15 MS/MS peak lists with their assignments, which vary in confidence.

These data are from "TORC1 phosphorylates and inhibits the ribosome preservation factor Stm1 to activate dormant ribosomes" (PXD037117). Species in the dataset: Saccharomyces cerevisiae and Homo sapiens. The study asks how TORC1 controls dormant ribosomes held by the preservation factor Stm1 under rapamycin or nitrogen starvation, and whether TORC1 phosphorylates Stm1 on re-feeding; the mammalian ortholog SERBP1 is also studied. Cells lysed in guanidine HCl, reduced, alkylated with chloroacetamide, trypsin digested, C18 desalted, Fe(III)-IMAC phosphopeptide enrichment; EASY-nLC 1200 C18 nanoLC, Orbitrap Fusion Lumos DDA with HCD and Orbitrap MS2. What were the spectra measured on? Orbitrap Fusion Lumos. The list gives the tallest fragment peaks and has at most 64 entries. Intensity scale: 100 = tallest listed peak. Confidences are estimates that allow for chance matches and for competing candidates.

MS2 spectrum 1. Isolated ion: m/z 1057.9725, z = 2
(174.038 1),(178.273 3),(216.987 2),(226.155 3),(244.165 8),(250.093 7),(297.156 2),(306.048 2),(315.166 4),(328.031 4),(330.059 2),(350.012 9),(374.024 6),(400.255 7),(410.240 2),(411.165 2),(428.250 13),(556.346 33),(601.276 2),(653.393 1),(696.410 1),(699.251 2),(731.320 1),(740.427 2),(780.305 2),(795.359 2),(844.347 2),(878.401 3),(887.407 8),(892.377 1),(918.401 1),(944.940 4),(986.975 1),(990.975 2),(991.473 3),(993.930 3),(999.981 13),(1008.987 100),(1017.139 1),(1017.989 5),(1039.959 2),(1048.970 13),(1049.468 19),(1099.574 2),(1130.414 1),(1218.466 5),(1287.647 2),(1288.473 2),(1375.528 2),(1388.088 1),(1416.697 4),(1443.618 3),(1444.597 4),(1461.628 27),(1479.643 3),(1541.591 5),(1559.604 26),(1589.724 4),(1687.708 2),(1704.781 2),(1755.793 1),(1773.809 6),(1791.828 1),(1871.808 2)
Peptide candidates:
#1 KGEIKPSSGTNSTEC[Carbamidomethyl]QS[Phospho]PK	0.99
PTMs: carbamidomethylation on C15 and phosphorylation on S17
Share of listed intensity explained: 79%
Bonds covered: 13 of 18
Annotated peaks:
226.155	y2-H2O
244.165	y2
297.156	b3-H2O
315.166	b3
400.255	a4
410.240	b4-H2O
411.165	y3
428.250	b4
556.346	b5
601.276	y5-H3PO4
653.393	b6
699.251	y5
731.320	y14-H3PO4++
740.427	b7
780.305	y14++
795.359	y15-H3PO4++
844.347	y15++
887.407	b17-H3PO4++
892.377	y16-NH3++
918.401	y8-H3PO4
944.940	y18-H3PO4++
993.930	y18++
1008.987	prec-H3PO4++
1048.970	prec-H2O++
1049.468	prec-NH3++
1099.574	b11
1130.414	y9
1287.647	b13
1288.473	y11
1375.528	y12
1416.697	b14
1461.628	y14-H3PO4
1541.591	y14-H2O
1559.604	y14
1589.724	y15-H3PO4
1687.708	y15
1704.781	b16
1773.809	b17-H3PO4
1871.808	b17

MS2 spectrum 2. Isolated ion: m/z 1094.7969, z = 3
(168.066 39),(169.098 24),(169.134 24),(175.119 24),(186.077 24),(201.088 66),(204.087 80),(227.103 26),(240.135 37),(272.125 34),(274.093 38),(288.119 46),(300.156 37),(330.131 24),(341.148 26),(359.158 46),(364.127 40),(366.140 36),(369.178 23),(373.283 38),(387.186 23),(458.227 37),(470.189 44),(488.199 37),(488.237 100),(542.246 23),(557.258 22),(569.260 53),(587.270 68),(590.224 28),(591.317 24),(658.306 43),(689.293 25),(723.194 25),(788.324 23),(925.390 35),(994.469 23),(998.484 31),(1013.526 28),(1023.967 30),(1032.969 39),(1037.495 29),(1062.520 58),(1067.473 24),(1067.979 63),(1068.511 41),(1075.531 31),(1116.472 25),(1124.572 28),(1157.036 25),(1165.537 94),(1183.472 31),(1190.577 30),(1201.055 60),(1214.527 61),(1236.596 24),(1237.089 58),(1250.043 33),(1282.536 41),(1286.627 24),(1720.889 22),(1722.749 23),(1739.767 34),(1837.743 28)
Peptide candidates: unassigned

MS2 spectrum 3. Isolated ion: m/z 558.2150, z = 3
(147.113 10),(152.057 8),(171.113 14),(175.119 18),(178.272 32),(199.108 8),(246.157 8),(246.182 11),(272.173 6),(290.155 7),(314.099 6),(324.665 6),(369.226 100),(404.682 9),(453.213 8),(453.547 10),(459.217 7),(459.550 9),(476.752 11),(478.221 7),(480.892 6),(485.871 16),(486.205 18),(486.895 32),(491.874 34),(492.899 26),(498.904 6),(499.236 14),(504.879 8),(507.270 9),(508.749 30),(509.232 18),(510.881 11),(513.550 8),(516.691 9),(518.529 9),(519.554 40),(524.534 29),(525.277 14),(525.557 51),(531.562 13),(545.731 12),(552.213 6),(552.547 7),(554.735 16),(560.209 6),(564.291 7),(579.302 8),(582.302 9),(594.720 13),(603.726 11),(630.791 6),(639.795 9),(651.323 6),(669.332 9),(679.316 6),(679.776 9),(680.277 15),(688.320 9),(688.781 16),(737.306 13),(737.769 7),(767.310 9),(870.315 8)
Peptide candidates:
#1 TPSRHS[Phospho]C[Carbamidomethyl]SGSS[Phospho]PPR	0.70
#2 TPSRHS[Phospho]C[Carbamidomethyl]SGS[Phospho]SPPR	0.25
Too few site-determining ions to place the modification firmly.
Annotated peaks for the first candidate:
171.113	a2
175.119	y1
199.108	b2
272.173	y2
290.155	b5++
324.665	b6-H3PO4++
369.226	y3
404.682	b7-H3PO4++
516.691	b9-H2O++
524.534	y13+++
525.277	y5-H3PO4
525.557	prec-H3PO4+++
552.213	prec-H2O+++
552.547	prec-H2O+++ isotope
560.209	b10-H2O++
579.302	b5
582.302	y6-H3PO4
603.726	b11-H3PO4++
669.332	y7-H3PO4
680.277	y6
688.781	y12-H3PO4++
737.306	y13-H3PO4++
737.769	y12++
767.310	y7

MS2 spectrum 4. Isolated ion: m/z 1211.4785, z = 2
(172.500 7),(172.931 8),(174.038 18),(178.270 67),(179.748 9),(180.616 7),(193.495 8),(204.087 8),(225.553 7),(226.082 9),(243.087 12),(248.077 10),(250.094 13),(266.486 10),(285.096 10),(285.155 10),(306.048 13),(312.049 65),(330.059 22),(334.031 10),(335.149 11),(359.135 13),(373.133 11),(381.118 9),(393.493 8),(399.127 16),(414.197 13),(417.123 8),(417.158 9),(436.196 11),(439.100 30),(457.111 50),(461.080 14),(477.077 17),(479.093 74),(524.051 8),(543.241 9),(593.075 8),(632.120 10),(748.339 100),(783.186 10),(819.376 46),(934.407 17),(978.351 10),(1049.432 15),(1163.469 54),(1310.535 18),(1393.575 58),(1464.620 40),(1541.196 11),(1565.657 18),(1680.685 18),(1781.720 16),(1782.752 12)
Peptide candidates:
#1 VANEETDTAT[Phospho]FNDDAPSGATC[Carbamidomethyl]R	0.98
PTMs: phosphorylation on T10 and carbamidomethylation on C21
Share of listed intensity explained: 44%
Bonds covered: 11 of 21
Annotated peaks:
285.155	b3
335.149	y2
373.133	internal NEE
414.197	b4
436.196	y3
543.241	b5
748.339	y7
819.376	y8
934.407	y9
1049.432	y10
1163.469	y11
1310.535	y12
1393.575	y13-H3PO4
1464.620	y14-H3PO4
1565.657	y15-H3PO4
1680.685	y16-H3PO4
1781.720	y17-H3PO4
1782.752	y17-H3PO4 isotope

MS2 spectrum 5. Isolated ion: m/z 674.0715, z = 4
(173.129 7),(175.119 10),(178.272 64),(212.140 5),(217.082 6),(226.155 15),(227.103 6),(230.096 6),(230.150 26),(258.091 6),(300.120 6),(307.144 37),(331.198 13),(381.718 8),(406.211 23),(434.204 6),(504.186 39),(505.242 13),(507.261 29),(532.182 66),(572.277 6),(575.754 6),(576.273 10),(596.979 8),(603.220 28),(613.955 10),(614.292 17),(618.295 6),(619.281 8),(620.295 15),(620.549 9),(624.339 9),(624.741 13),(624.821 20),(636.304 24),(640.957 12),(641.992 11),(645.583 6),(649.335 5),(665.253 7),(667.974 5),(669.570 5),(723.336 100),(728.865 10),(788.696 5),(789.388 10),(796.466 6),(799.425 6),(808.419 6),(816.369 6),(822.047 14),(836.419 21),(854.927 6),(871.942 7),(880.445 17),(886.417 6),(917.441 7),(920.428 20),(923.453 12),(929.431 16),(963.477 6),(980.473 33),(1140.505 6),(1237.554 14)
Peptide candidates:
#1 TKTPKHS[Phospho]PIKEEPC[Carbamidomethyl]GSLSETVC[Carbamidomethyl]K	0.95
PTMs: phosphorylation on S7, carbamidomethylation on C14 and carbamidomethylation on C22
Share of listed intensity explained: 52%
Bonds covered: 13 of 22
Annotated peaks:
212.140	b2-H2O
217.082	internal SE
226.155	internal PK
227.103	internal EP
230.096	internal PC[Carbamidomethyl]-CO
230.150	b2
258.091	internal PC[Carbamidomethyl]
307.144	y2
331.198	b3
381.718	b7-H3PO4++
406.211	y3
507.261	y4
618.295	y5-H2O
619.281	y11++
636.304	y5
669.570	prec-H2O++++
723.336	y6
728.865	b12++
808.419	b14-H3PO4++
822.047	y21+++
836.419	y7
880.445	b16-H3PO4++
917.441	y16++
920.428	b16-H2O++
923.453	y8
929.431	b16++
980.473	y9
1140.505	y10
1237.554	y11

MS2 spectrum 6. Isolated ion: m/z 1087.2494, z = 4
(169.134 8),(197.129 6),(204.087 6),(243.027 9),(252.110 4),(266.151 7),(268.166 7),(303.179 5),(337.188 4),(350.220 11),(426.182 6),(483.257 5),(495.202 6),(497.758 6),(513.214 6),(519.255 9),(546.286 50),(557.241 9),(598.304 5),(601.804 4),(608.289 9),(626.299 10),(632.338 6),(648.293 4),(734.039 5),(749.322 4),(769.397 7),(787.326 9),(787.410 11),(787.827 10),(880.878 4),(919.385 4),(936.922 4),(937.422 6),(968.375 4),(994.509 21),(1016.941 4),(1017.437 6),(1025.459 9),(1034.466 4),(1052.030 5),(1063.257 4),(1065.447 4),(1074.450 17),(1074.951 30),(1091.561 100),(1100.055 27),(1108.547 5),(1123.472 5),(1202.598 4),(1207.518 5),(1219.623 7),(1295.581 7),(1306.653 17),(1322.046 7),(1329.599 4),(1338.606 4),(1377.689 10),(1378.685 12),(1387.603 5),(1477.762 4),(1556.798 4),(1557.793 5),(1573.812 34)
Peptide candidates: no confident match

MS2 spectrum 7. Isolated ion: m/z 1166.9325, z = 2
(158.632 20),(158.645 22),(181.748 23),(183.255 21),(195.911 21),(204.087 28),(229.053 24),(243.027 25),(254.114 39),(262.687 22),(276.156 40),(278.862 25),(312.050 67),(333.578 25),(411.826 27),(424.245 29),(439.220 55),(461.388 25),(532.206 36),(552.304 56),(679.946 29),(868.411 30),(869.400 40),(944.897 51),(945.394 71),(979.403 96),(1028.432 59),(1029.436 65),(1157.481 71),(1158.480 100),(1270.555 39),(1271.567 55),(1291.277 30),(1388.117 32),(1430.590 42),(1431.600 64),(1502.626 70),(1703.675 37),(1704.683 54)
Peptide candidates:
#1 DYS[Phospho]PSSDAC[Carbamidomethyl]LEC[Carbamidomethyl]SNDLYEK	0.85
#2 DYSPS[Phospho]SDAC[Carbamidomethyl]LEC[Carbamidomethyl]SNDLYEK	0.10
Too few site-determining ions to place the modification firmly.
PTMs: phosphorylation on S3, carbamidomethylation on C9 and carbamidomethylation on C12
Share of listed intensity explained: 48%
Bonds covered: 9 of 18
Annotated peaks for the first candidate:
276.156	y2
439.220	y3
532.206	b5-H3PO4
552.304	y4
868.411	y7
1028.432	y8
1029.436	y8 isotope
1157.481	y9
1158.480	y9 isotope
1270.555	y10
1271.567	y10 isotope
1430.590	y11
1431.600	y11 isotope
1703.675	y14
1704.683	y14 isotope

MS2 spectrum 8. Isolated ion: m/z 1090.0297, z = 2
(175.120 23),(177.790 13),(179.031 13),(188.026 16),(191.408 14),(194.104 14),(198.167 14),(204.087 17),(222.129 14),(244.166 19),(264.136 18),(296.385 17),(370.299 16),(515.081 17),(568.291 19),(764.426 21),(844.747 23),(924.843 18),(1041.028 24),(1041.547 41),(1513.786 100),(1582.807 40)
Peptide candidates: no reliable match

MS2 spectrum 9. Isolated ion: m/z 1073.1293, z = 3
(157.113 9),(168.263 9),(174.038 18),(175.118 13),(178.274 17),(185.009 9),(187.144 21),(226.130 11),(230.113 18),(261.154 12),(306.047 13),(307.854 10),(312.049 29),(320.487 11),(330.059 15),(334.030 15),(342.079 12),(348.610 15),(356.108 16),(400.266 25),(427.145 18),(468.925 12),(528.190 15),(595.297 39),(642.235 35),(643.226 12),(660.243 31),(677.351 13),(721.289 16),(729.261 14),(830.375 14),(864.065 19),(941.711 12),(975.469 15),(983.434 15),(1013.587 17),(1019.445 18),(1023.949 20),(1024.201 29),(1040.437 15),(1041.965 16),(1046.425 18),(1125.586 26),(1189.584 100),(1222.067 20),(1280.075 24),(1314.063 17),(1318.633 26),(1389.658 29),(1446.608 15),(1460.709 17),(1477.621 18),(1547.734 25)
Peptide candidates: no confident match

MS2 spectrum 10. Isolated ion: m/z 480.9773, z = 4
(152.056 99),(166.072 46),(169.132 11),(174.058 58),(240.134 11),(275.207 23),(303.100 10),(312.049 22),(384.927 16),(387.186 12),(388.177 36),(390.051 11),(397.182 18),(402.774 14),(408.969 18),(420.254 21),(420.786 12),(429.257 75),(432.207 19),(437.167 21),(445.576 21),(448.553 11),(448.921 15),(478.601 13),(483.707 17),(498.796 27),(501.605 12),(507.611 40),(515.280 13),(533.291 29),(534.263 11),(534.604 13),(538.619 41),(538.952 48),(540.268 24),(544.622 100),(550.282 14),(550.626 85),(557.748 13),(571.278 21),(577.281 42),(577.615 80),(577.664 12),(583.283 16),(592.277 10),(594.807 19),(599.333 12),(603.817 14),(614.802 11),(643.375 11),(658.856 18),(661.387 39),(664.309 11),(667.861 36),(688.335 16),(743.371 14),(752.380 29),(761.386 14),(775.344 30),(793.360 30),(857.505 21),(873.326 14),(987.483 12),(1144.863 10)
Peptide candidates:
#1 [Acetyl]-MESVHS[Phospho]RDPVKEEKK	0.98
PTMs: acetylation on the N-terminus and phosphorylation on S6
Share of listed intensity explained: 26%
Bonds covered: 6 of 14
Annotated peaks:
174.058	b1
275.207	y2
303.100	b2
387.186	internal KEE
420.254	y7-H2O++
429.257	y7++
483.707	b8-H3PO4++
515.280	y4-H2O
533.291	y4
540.268	y13+++
583.283	y14+++
599.333	y10-H3PO4++
643.375	y5-H2O
661.387	y5
667.861	y11-H3PO4++
857.505	y7

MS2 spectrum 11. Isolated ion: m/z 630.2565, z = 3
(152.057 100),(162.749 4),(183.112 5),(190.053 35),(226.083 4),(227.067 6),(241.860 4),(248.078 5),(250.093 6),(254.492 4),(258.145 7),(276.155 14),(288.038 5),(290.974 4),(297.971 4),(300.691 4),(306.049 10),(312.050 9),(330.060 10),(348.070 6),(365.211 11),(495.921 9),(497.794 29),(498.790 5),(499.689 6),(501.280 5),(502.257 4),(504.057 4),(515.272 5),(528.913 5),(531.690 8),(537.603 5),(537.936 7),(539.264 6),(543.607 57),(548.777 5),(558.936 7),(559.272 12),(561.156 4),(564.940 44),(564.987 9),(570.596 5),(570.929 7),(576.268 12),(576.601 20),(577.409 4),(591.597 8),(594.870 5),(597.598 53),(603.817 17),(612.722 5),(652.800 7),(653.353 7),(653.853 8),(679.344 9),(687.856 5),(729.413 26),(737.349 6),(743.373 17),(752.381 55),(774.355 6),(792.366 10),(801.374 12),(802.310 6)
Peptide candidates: not identified

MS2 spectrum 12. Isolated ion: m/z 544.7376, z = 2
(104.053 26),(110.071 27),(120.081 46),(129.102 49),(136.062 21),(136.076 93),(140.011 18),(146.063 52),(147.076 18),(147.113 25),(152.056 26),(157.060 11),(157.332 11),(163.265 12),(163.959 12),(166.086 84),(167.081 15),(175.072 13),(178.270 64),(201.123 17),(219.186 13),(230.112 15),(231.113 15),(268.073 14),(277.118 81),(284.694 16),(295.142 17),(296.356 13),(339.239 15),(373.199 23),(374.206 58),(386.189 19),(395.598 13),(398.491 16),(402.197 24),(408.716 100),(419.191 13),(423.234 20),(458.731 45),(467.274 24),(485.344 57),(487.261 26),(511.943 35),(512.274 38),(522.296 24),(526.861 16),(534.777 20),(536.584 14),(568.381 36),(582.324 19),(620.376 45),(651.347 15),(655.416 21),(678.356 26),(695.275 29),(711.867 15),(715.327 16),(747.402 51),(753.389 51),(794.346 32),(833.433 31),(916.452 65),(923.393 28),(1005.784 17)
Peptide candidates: no peptide assigned

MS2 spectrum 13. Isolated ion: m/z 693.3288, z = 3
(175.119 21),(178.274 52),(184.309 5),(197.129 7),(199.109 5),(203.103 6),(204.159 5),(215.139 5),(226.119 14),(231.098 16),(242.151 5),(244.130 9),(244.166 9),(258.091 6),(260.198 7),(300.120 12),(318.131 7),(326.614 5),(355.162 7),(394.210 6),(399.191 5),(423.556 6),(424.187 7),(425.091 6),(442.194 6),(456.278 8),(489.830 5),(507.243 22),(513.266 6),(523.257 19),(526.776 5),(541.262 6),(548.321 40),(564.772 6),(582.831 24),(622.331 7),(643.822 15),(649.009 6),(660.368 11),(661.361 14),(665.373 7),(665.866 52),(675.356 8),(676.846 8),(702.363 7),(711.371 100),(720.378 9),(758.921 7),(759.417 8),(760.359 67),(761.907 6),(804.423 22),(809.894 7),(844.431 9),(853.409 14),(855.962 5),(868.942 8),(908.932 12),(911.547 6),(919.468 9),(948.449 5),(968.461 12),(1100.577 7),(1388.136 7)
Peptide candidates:
#1 AATESVPC[Carbamidomethyl]S[Phospho]PSPLAGEIRR	0.95
PTMs: carbamidomethylation on C8 and phosphorylation on S9
Share of listed intensity explained: 55%
Bonds covered: 8 of 18
Annotated peaks:
175.119	y1
197.129	internal VP
203.103	internal TE-CO
226.119	b3-H2O
231.098	internal TE
242.151	internal LAG
244.130	b3
258.091	internal PC[Carbamidomethyl]
300.120	internal TES-H2O
318.131	internal TES
355.162	b4-H2O
425.091	internal PC[Carbamidomethyl]S[Phospho]
442.194	b5-H2O
456.278	y8++
541.262	b6-H2O
548.321	y10++
582.831	y11-H3PO4++
711.371	y13-H3PO4++
760.359	y13++
804.423	y15-H3PO4++
809.894	y14++
853.409	y15++
868.942	y16-H3PO4++
908.932	y16-H2O++
911.547	y8
919.468	y17-H3PO4++
968.461	y17++

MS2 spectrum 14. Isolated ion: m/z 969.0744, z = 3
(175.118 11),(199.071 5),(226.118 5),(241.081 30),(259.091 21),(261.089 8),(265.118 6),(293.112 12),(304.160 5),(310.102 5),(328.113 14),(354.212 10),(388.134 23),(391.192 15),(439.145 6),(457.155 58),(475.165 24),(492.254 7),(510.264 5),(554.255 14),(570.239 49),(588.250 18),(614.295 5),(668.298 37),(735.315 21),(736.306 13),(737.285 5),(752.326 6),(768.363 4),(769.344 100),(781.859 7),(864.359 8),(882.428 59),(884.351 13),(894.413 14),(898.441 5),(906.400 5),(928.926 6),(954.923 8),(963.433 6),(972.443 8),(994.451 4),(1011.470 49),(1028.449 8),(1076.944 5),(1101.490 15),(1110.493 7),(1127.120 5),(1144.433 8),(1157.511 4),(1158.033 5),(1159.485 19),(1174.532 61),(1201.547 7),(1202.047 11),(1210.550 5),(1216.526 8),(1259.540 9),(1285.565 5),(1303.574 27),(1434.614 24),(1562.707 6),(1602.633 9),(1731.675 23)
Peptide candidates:
#1 [Acetyl]-SEESLFESS[Phospho]PQKMEYEITNYSER	0.95
PTMs: acetylation on the N-terminus and phosphorylation on S9
Share of listed intensity explained: 83%
Bonds covered: 19 of 22
Annotated peaks:
175.118	y1
226.118	internal PQ
241.081	b2-H2O
259.091	b2
261.089	internal ME
265.118	internal EY-CO
293.112	internal EY
304.160	y2
354.212	internal PQK
388.134	b3
391.192	y3
457.155	b4-H2O
475.165	b4
554.255	y4
570.239	b5-H2O
588.250	b5
614.295	internal PQKME
668.298	y5
735.315	b6
736.306	b12++
769.344	y6
781.859	y12++
864.359	b7
882.428	y7
894.413	y14++
928.926	y15-H3PO4++
972.443	y16-H3PO4++
994.451	y8-NH3
1011.470	y8
1076.944	y17-H2O++
1157.511	y9-NH3
1159.485	y18++
1174.532	y9
1210.550	y20-H3PO4++
1259.540	y20++
1285.565	y10-H2O
1303.574	y10
1434.614	y11
1562.707	y12
1602.633	b13
1731.675	b14

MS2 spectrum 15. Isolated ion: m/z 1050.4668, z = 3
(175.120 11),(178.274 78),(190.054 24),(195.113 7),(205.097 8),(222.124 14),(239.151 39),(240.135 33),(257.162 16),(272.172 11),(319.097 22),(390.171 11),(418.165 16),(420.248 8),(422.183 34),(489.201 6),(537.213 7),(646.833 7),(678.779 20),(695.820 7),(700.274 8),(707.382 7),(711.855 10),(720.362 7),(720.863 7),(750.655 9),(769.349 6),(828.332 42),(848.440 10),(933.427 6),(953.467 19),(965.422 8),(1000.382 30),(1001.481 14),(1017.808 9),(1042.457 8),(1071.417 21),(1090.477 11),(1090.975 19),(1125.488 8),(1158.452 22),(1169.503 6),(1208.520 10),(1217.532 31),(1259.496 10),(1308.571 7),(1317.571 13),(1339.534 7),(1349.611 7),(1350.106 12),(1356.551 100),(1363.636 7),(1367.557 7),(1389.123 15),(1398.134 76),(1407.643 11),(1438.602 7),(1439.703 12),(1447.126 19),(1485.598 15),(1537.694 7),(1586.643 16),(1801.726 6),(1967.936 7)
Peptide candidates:
#1 KQPPSSRLSSLS[Phospho]SQTEPTSAGDQYDC[Carbamidomethyl]SR	0.20
#2 KQPPSS[Phospho]RLSSLSSQTEPTSAGDQYDC[Carbamidomethyl]SR	0.20
#3 KQPPS[Phospho]SRLSSLSSQTEPTSAGDQYDC[Carbamidomethyl]SR	0.20
#4 KQPPSSRLSS[Phospho]LSSQTEPTSAGDQYDC[Carbamidomethyl]SR	0.15
Too few site-determining ions to place the modification firmly.
Annotated peaks for the first candidate:
175.120	y1
195.113	internal PP
239.151	b2-H2O
240.135	b2-NH3
257.162	b2
422.183	y3
537.213	y4
678.779	y12++
700.274	y5
828.332	y6
848.440	b16-H3PO4++
1000.382	y8
1017.808	prec-H3PO4+++
1071.417	y9
1158.452	y10
1259.496	y11
1339.534	y12-NH3
1349.611	y25-H3PO4++
1350.106	y25-H3PO4++ isotope
1356.551	y12
1398.134	y26-H3PO4++
1438.602	y26-NH3++
1447.126	y26++
1485.598	y13
1586.643	y14
1801.726	y16